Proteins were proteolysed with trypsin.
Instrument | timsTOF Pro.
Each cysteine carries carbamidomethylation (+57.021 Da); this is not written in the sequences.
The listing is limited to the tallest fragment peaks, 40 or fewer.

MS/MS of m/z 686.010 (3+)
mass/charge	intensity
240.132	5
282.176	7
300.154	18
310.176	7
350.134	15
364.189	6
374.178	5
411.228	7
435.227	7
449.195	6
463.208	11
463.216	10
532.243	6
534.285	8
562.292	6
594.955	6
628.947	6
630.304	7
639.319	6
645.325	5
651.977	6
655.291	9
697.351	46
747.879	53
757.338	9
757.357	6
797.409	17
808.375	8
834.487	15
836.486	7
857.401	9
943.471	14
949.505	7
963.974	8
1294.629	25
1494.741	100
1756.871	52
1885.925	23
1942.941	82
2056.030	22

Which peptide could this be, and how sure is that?
LGEYVTVTDEDGRPLTYK, 99%

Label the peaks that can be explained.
[(310.176, "y2+"), (411.228, "y3+"), (834.487, "y7+"), (949.505, "y8+"), (1294.629, "y11+"), (697.351, "y12++"), (1494.741, "y13+"), (747.879, "y13++"), (797.409, "y14++"), (1756.871, "y15+"), (1885.925, "y16+"), (943.471, "y16++"), (1942.941, "y17+"), (300.154, "b3+"), (463.216, "b4+"), (562.292, "b5+"), (645.325, "b6-H2O+"), (435.227, "a4+"), (2056.030, "parent+"), (350.134, "int(GEY)"), (364.189, "int(YVT)")]

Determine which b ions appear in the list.
b3, b4 and b5.

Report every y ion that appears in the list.
y2, y3, y7, y8, y11, y12, y13, y14, y15, y16 and y17.